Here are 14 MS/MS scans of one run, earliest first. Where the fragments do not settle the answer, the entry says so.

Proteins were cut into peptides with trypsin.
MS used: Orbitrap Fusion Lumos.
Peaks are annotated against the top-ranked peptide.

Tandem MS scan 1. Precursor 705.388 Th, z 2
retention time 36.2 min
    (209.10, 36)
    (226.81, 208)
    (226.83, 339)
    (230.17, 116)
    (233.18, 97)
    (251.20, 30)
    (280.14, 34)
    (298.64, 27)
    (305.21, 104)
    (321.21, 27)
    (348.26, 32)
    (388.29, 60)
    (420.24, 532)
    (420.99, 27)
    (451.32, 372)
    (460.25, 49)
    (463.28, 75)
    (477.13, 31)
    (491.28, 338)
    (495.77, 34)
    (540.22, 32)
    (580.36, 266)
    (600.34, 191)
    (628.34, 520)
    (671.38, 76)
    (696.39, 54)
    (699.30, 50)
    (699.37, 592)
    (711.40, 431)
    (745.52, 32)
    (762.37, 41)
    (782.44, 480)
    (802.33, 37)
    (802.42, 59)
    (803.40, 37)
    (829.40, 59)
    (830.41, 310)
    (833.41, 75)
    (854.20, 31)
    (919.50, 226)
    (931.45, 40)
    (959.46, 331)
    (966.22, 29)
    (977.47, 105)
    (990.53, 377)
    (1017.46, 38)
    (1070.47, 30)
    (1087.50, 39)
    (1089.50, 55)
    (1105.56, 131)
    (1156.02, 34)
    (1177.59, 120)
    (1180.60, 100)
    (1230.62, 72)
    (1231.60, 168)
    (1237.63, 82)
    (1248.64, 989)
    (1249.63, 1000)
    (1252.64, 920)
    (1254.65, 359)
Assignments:
b4 699.37
b1 420.24
b3 628.34
y4 782.44
y3 711.40
y6 990.53
y1 451.32
b2 491.28
b6 959.46
b5 830.41
y2 580.36
y5 919.50
a3 600.34
whole tag 305.21
a4 671.38
a2 463.28
a5 802.42
prec-H2O^2 696.39
y5^2 460.25
internal-AH 209.10
y6^2 495.77
internal-AHA 280.14
Possible peptides:
* [TMTpro]-DAHAMEK[TMTpro] | firm
PTMs: a TMTpro tag on the N-terminus and a TMTpro tag on K7
Molecular formula: C48[13C]14H102N12[15N]4O18S
Matched intensity: 49%
Bond coverage: 6 of 6

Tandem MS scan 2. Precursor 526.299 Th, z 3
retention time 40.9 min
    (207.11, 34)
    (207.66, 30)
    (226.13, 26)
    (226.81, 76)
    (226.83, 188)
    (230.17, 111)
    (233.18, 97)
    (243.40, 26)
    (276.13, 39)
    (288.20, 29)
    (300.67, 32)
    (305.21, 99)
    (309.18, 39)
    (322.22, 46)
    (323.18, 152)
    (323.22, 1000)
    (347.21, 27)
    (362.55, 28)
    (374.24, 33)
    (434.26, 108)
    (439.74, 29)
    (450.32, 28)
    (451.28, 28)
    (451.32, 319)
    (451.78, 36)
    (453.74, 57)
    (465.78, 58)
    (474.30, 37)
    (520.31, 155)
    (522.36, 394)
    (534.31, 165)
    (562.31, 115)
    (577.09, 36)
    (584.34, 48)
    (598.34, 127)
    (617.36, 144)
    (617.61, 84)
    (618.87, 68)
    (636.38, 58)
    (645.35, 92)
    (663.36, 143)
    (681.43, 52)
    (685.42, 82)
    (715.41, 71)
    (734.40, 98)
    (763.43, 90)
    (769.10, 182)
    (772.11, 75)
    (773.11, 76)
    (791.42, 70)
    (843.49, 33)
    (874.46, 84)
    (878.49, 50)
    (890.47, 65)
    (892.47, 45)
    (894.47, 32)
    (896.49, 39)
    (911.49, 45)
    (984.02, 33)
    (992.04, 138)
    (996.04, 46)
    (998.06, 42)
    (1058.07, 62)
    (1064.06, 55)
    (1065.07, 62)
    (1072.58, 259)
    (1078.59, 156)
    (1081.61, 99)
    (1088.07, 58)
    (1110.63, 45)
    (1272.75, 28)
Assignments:
y2 522.36
y1 451.32
b3 663.36
b2 562.31
b1 434.26
whole tag 305.21
b4 734.40
b3-H2O 645.35
a5 763.43
b6-H2O 874.46
y3 685.42
b5 791.42
b6 892.47
y5 843.49
Possible peptides:
* [TMTpro]-EQTAGTYAK[TMTpro] | firm
PTMs: a TMTpro tag on the N-terminus and a TMTpro tag on K9
Molecular formula: C57[13C]14H115N13[15N]4O22
Matched intensity: 26%
Bond coverage: 8 of 8

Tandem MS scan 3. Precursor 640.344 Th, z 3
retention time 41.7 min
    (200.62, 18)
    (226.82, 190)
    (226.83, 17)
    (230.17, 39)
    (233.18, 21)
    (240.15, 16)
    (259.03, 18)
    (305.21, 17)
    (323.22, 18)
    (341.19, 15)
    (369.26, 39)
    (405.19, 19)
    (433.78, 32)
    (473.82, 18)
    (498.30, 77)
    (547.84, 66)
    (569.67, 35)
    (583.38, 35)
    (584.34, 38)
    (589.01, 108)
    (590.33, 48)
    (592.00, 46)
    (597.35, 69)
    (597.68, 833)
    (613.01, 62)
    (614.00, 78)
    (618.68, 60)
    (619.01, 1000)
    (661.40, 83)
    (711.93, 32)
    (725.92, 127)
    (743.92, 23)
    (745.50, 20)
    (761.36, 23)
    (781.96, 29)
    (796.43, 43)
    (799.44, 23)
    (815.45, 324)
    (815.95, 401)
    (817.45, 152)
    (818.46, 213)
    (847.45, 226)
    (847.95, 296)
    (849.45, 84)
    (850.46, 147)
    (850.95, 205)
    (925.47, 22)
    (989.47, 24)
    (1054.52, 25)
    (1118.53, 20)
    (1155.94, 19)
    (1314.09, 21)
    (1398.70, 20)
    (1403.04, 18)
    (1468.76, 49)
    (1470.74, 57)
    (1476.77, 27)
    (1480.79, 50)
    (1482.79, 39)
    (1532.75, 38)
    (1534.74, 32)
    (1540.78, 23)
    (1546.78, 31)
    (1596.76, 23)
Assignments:
prec-CH4SO^3 619.01
b8^2 725.92
b7^2 661.40
b3^2 498.30
b4^2 547.84
b1^2 369.26
b2^2 433.78
y9-CH4SO 989.47
b9^2 799.44
y7-CH4SO 761.36
y3-CH4SO 405.19
whole tag 305.21
Possible peptides:
* [TMTpro]-K[TMTpro]EEVVGAEM[Oxidation]M[Oxidation]R | good
PTMs: a TMTpro tag on the N-terminus, a TMTpro tag on K1, oxidation on M9 and oxidation on M10
Molecular formula: C68[13C]14H141N17[15N]4O26S2
Matched intensity: 25%
Bond coverage: 7 of 10

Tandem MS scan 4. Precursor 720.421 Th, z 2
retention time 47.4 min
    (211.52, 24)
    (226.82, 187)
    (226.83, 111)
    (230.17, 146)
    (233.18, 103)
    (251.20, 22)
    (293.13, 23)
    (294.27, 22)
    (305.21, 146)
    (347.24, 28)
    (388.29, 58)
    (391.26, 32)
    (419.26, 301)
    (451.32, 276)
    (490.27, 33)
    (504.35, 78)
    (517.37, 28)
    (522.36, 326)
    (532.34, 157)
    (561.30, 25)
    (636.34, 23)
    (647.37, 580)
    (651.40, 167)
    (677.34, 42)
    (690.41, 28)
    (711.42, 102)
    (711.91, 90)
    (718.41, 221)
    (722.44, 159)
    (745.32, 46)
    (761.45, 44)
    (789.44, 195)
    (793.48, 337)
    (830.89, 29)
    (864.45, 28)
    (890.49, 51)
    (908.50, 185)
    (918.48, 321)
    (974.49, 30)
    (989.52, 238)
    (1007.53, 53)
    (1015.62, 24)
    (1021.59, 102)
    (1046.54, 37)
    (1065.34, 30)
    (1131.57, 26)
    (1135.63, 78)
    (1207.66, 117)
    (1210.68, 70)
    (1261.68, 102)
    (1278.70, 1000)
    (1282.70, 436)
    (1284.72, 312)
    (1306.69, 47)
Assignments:
b3 647.37
y5 793.48
y2 522.36
b6 918.48
b1 419.26
y1 451.32
b7 989.52
b4 718.41
b5 789.44
y6 908.50
y3 651.40
y4 722.44
b2 532.34
whole tag 305.21
y7 1021.59
prec-H2O^2 711.42
prec-NH3^2 711.91
a2 504.35
y6-H2O 890.49
a5 761.45
a1 391.26
a4 690.41
Possible peptides:
* [TMTpro]-NLDAAEAK[TMTpro] | firm
PTMs: a TMTpro tag on the N-terminus and a TMTpro tag on K8
Molecular formula: C50[13C]14H108N12[15N]4O20
Matched intensity: 55%
Bond coverage: 7 of 7

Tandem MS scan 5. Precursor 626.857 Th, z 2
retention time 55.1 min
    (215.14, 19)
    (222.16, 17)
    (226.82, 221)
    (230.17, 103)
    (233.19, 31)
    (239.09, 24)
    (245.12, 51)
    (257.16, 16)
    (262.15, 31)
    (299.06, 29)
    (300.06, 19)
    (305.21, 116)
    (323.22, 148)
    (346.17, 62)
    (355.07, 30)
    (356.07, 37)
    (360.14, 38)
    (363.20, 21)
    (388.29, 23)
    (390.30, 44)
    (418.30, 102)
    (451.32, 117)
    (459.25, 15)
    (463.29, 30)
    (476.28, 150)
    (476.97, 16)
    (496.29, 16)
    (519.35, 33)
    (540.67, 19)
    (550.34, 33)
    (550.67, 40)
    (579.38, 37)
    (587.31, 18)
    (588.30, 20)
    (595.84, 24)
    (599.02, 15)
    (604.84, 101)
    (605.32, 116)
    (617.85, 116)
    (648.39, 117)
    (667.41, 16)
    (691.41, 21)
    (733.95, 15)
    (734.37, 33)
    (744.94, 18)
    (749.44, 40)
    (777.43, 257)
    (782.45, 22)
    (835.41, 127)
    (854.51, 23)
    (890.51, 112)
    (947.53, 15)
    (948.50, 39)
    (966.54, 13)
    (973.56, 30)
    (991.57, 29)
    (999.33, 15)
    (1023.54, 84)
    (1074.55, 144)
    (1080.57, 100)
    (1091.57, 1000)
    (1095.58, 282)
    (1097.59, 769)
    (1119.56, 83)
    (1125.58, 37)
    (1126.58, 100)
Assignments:
b4 777.43
y4 476.28
y7 835.41
b3 648.39
prec-H2O^2 617.85
whole tag 305.21
y5 605.32
b5 890.51
b1 418.30
y3-NH3 346.17
y2-NH3 245.12
a1 390.30
a4 749.44
internal-TEE 360.14
y6 734.37
b2 519.35
y2 262.15
b6-H2O 973.56
b6 991.57
y3 363.20
y5-NH3 588.30
y5-H2O 587.31
y4-NH3 459.25
Possible peptides:
* [TMTpro]-LTEELTSR | firm
PTMs: a TMTpro tag on the N-terminus
Molecular formula: C47[13C]7H94N12[15N]2O19
Matched intensity: 30%
Bond coverage: 6 of 7

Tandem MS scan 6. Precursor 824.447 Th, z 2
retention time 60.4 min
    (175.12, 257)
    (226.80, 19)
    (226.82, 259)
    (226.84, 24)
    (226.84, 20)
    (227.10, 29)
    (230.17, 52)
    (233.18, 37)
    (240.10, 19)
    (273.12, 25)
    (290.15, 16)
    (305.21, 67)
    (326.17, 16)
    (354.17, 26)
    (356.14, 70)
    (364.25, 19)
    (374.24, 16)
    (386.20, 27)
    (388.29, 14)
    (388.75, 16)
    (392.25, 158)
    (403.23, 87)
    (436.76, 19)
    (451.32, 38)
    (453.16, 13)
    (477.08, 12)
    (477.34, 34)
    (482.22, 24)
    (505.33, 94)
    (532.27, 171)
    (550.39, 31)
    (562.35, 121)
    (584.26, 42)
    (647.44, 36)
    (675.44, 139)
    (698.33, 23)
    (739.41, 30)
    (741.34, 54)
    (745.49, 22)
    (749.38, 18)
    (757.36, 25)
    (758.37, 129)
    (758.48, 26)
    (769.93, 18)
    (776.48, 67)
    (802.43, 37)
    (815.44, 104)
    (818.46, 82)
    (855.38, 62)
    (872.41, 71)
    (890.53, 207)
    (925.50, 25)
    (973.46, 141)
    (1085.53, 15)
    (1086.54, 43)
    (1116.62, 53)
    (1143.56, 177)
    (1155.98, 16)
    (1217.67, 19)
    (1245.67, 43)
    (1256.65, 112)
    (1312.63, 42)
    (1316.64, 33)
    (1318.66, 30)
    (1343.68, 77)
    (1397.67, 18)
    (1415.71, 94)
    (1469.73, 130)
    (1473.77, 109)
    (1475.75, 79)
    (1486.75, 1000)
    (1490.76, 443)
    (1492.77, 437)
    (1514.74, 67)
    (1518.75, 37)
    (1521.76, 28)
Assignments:
y1 175.12
b6 890.53
y10 1143.56
y4 532.27
b1 392.25
y8 973.46
b4 675.44
y6 758.37
b3 562.35
y11 1256.65
b11 1473.77
prec-H2O^2 815.44
b2 505.33
y3 403.23
y7 872.41
internal-PEE 356.14
b5 776.48
whole tag 305.21
y7-NH3 855.38
y6-NH3 741.34
b8 1116.62
b9 1245.67
y9 1086.54
internal-PEEID 584.26
a4 647.44
a2 477.34
internal-PE 227.10
y3-NH3 386.20
b5-H2O 758.48
y2-NH3 273.12
a9 1217.67
a1 364.25
y2 290.15
Possible peptides:
* [TMTpro]-SLGITNPEEIDR | firm
PTMs: a TMTpro tag on the N-terminus
Molecular formula: C64[13C]7H119N17[15N]2O25
Matched intensity: 45%
Bond coverage: 10 of 11

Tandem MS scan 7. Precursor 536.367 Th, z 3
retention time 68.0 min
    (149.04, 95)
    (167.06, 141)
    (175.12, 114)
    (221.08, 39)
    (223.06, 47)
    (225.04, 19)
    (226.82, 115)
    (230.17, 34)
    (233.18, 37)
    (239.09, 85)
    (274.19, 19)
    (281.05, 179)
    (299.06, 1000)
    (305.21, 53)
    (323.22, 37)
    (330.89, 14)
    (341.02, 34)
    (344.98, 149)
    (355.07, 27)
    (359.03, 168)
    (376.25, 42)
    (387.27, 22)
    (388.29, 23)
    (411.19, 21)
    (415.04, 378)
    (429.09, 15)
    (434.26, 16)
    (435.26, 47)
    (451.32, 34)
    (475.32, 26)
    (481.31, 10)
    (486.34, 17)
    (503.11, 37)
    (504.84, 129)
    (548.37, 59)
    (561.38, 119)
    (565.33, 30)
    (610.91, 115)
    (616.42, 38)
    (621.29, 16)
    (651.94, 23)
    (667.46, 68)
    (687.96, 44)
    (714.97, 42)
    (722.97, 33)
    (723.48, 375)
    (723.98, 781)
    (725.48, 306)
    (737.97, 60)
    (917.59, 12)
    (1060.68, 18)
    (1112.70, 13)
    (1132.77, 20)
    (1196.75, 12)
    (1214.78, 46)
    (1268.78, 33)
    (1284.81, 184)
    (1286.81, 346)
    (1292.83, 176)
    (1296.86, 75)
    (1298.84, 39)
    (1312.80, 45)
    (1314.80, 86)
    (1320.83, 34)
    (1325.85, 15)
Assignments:
b4^2 504.84
b5^2 561.38
b6^2 610.91
y1 175.12
b7^2 667.46
a3 548.37
whole tag 305.21
b1 376.25
y8^2 616.42
b2 475.32
y3 387.27
y7 1132.77
y2 274.19
y4 486.34
Possible peptides:
* [TMTpro]-AVTK[TMTpro]LVLVR | good
PTMs: a TMTpro tag on the N-terminus and a TMTpro tag on K4
Molecular formula: C62[13C]14H137N15[15N]4O17
Matched intensity: 13%
Bond coverage: 7 of 8

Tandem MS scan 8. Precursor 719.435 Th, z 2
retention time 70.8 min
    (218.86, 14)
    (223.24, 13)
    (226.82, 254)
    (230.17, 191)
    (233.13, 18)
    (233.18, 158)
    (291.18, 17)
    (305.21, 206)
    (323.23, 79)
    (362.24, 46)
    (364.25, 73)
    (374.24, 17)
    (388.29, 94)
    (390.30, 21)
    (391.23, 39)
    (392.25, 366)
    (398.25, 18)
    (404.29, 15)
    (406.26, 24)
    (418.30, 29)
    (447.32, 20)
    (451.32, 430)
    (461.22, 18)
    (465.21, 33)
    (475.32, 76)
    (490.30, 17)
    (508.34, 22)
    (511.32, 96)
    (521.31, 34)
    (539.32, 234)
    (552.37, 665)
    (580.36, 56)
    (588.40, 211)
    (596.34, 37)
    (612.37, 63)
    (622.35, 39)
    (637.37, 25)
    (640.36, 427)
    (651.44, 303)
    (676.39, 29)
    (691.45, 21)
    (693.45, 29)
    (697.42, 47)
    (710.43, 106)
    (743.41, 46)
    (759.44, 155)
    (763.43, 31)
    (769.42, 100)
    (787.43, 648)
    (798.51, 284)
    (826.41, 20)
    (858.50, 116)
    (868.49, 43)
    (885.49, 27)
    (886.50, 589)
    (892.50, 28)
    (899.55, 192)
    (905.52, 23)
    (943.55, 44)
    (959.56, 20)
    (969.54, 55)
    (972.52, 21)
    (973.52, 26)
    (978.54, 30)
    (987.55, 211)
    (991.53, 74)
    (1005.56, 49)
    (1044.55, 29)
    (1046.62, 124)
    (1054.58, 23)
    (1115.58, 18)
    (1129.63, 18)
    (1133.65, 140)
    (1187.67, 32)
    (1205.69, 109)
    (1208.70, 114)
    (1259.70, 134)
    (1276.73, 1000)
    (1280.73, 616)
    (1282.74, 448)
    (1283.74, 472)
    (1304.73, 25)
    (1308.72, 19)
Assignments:
y2 552.37
b4 787.43
b5 886.50
y1 451.32
b3 640.36
b1 392.25
y3 651.44
y4 798.51
b2 539.32
b6 987.55
whole tag 305.21
y5 899.55
a4 759.44
y6 1046.62
a5 858.50
prec-H2O^2 710.43
b4-H2O 769.42
a2 511.32
a1 364.25
a3 612.37
b6-H2O 969.54
b5-H2O 868.49
b3-H2O 622.35
b2-H2O 521.31
Possible peptides:
* [TMTpro]-SFTFVTK[TMTpro] | firm
PTMs: a TMTpro tag on the N-terminus and a TMTpro tag on K7
Molecular formula: C56[13C]14H110N10[15N]4O17
Matched intensity: 51%
Bond coverage: 6 of 6

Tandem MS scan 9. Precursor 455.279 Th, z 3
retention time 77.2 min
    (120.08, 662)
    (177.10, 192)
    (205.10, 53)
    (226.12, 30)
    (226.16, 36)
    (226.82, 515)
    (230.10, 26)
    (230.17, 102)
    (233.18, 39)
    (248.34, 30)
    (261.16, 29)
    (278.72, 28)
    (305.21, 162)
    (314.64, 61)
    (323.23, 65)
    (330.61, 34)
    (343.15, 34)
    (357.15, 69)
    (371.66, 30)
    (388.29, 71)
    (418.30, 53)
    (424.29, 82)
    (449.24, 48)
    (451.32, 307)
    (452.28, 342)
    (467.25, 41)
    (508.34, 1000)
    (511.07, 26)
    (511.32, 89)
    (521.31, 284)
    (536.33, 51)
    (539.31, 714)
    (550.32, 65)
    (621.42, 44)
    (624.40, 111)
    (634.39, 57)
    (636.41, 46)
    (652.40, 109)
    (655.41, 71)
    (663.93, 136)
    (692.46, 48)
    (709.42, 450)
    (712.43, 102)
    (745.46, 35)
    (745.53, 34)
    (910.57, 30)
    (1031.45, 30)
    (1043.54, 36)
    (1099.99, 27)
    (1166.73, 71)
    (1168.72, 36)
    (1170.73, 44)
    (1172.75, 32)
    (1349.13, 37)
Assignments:
y2 508.34
b2 539.31
imm F 120.08
b4 709.42
b1 452.28
y1 451.32
b2-H2O 521.31
internal-GF-CO 177.10
whole tag 305.21
a3 624.40
b3 652.40
y4 712.43
a2 511.32
a1 424.29
y3 655.41
b3-H2O 634.39
internal-GF 205.10
y1^2 226.16
Possible peptides:
* [TMTpro]-FSIGFGK[TMTpro] | tentative
* [TMTpro]-FSLGFGK[TMTpro] | speculative
The I/L forms fit the peaks equally well.

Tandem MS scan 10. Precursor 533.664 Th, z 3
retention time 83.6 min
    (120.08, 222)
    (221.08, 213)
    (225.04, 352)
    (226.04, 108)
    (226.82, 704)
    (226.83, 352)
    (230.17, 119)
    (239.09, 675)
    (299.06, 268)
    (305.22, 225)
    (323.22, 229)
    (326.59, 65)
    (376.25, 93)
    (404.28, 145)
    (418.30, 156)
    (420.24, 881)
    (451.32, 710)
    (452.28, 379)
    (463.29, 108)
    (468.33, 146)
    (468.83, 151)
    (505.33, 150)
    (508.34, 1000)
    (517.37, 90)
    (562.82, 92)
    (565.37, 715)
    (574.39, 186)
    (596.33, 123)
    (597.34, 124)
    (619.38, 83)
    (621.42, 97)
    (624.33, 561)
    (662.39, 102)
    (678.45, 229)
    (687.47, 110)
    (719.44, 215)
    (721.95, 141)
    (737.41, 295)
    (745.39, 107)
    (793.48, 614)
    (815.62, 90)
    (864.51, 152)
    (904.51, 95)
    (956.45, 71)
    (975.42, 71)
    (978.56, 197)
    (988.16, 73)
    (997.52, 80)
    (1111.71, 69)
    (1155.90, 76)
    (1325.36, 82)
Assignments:
y2 508.34
b2 565.37
y1 451.32
b4 793.48
b1 452.28
b3 678.45
whole tag 305.22
imm F 120.08
b6 978.56
b5 864.51
y3 621.42
y6-NH3 904.51
Possible peptides:
* [TMTpro]-FLLDANLGK[TMTpro] | firm
PTMs: a TMTpro tag on the N-terminus and a TMTpro tag on K9
Molecular formula: C62[13C]14H125N13[15N]4O19
Matched intensity: 37%
Bond coverage: 8 of 8

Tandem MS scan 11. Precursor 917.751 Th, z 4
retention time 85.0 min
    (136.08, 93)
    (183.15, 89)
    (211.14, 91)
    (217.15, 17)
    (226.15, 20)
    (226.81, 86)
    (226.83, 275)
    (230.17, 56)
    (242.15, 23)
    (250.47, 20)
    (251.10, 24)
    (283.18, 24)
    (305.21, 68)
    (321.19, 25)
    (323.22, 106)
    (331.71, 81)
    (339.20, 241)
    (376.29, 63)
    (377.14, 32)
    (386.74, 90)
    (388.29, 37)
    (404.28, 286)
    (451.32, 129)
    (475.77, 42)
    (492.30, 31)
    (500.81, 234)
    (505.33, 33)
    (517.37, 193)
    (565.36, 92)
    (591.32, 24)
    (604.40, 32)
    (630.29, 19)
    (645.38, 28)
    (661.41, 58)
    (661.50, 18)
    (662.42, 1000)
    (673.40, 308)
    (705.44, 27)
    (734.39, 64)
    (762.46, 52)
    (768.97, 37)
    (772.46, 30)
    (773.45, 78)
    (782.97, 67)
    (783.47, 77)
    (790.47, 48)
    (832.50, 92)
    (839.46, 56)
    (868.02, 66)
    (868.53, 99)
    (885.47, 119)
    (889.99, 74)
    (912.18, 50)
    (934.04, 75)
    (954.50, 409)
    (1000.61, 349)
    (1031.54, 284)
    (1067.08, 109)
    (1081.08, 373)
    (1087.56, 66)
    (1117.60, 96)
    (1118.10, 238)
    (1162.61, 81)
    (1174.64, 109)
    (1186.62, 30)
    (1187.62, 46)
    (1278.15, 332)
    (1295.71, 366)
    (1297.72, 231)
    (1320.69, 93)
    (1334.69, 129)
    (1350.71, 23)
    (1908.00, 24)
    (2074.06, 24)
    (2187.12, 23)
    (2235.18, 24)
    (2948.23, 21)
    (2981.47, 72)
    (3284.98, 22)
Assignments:
y3 662.42
b15^2 954.50
b18^2 1081.08
y6 1000.61
b22^2 1278.15
b1 404.28
b17^2 1031.54
internal-PLQ 339.20
y6^2 500.81
b23^2 1334.69
y1 451.32
imm Y 136.08
y2 565.36
internal-PI 211.14
internal-PI-CO 183.15
y3^2 331.71
b19^2 1162.61
y4-NH3 773.45
b14^2 889.99
whole tag 305.21
b11^2 734.39
a1 376.29
b13^2 839.46
b5 762.46
y4 790.47
b2 505.33
b3 604.40
y6-NH3^2 492.30
y3-NH3 645.38
b4 705.44
internal-YS 251.10
b15 1908.00
y2^2 283.18
internal-LQ 242.15
Possible peptides:
* [TMTpro]-VTVTGMGMVMRPITEPGVYSSGIPLQPNK[TMTpro] | firm
PTMs: a TMTpro tag on the N-terminus and a TMTpro tag on K29
Molecular formula: C150[13C]14H273N37[15N]4O46S3
Matched intensity: 57%
Bond coverage: 18 of 28

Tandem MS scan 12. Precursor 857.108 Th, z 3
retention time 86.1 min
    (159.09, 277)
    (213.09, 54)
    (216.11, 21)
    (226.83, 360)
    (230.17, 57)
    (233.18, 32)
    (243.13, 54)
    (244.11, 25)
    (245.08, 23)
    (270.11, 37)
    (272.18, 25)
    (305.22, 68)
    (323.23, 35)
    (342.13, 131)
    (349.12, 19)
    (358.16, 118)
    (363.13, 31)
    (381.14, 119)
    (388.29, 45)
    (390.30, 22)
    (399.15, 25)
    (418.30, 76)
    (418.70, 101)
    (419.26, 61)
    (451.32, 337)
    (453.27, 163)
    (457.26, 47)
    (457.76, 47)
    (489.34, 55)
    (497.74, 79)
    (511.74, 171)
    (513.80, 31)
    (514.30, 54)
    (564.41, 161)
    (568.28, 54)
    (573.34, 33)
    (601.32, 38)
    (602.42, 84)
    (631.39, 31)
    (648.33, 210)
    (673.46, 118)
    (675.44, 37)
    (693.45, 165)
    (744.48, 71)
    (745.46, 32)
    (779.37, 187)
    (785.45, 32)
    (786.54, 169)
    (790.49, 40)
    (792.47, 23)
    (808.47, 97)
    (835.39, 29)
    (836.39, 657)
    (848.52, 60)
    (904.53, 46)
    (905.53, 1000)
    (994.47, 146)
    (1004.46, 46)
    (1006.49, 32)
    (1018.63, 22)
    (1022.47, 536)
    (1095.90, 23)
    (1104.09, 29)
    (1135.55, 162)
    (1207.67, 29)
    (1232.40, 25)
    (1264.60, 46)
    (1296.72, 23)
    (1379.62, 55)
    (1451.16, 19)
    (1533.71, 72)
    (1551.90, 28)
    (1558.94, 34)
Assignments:
y5 905.53
b6 836.39
b7 1022.47
y1 451.32
imm W 159.09
b4 648.33
b5 779.37
y3 693.45
y5^2 453.27
b8 1135.55
y2 564.41
a7 994.47
internal-PDE 342.13
internal-LED 358.16
y4 808.47
b12-H2O 1533.71
whole tag 305.22
b1 419.26
b10 1379.62
internal-PD 213.09
internal-LE 243.13
b9 1264.60
b7-H2O 1004.46
y3-H2O 675.44
internal-GW 244.11
internal-ED 245.08
internal-GW-CO 216.11
Possible peptides:
* [TMTpro]-NGGDMGWLEDATIPDELK[TMTpro] | firm
PTMs: a TMTpro tag on the N-terminus and a TMTpro tag on K18
Molecular formula: C100[13C]14H179N23[15N]4O37S
Matched intensity: 65%
Bond coverage: 13 of 17

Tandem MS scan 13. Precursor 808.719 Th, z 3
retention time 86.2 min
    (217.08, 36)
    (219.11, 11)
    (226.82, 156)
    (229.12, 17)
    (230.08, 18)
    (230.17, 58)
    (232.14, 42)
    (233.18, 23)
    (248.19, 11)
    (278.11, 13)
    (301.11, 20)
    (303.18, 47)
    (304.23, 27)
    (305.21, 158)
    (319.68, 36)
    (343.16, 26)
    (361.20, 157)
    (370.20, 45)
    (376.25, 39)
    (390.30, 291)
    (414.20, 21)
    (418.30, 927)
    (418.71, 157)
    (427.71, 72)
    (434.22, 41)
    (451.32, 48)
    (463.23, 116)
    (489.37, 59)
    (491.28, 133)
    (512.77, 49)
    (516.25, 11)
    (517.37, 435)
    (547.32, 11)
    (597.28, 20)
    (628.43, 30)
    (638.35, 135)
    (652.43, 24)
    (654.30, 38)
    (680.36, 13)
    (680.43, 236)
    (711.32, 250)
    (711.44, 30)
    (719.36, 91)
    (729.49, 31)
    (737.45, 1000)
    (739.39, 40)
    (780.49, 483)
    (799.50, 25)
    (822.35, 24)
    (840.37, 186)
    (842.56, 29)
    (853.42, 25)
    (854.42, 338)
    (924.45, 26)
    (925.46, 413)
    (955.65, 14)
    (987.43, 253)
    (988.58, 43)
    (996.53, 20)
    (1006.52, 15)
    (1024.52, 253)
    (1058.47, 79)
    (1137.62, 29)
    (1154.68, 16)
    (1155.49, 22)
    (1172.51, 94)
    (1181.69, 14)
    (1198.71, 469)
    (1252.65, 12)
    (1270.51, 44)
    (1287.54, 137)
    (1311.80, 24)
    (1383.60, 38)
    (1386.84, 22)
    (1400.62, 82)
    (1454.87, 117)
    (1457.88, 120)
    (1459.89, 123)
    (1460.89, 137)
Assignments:
b6 925.46
b5 854.42
y9 987.43
b7 1024.52
y7 711.32
y8 840.37
whole tag 305.21
y12 1287.54
b3 638.35
b2 491.28
y11 1172.51
y13 1400.62
y10 1058.47
y3 303.18
y12-NH3 1270.51
y2 232.14
y4 434.22
b4 739.39
b1 376.25
y6 654.30
y13-NH3 1383.60
b8 1137.62
internal-IDN 343.16
y8-H2O 822.35
y11-NH3 1155.49
internal-IDNA 414.20
internal-DNA 301.11
y5 597.28
a7 996.53
b7-H2O 1006.52
internal-GGY 278.11
b9 1252.65
Possible peptides:
* [TMTpro]-ADFTDAVIDNAFEGGYMAGR | firm
PTMs: a TMTpro tag on the N-terminus
Molecular formula: C100[13C]7H159N25[15N]2O35S
Matched intensity: 34%
Bond coverage: 18 of 19

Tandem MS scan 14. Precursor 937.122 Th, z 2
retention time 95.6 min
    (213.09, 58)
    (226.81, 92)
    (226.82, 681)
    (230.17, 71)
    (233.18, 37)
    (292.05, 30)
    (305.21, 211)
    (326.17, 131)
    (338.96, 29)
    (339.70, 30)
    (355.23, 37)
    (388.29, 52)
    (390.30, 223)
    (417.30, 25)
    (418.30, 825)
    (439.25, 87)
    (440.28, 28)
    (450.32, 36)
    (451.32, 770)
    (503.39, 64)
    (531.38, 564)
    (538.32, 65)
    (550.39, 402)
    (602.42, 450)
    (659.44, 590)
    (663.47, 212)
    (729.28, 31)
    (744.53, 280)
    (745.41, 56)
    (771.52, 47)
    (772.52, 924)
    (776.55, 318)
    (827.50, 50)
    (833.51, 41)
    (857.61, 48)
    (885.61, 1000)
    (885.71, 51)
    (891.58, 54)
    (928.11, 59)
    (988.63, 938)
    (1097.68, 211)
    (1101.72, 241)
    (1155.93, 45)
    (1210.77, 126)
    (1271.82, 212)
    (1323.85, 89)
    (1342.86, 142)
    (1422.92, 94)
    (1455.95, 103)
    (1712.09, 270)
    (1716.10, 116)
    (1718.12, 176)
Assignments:
b6 885.61
y6 988.63
b5 772.52
b1 418.30
y1 451.32
b4 659.44
b2 531.38
b3 602.42
y2 550.39
y4 776.55
a5 744.53
y7 1101.72
a1 390.30
y9 1271.82
y3 663.47
whole tag 305.21
b8 1097.68
y10 1342.86
internal-LPD 326.17
b9 1210.77
y11 1455.95
b11 1422.92
b10 1323.85
internal-ILPD 439.25
internal-PDLLV 538.32
a2 503.39
prec-H2O^2 928.11
internal-PD 213.09
y5 891.58
internal-IAGI 355.23
Possible peptides:
* [TMTpro]-LIAGILPDLLVK[TMTpro] | firm
PTMs: a TMTpro tag on the N-terminus and a TMTpro tag on K12
Molecular formula: C77[13C]14H159N15[15N]4O21
Matched intensity: 82%
Bond coverage: 11 of 11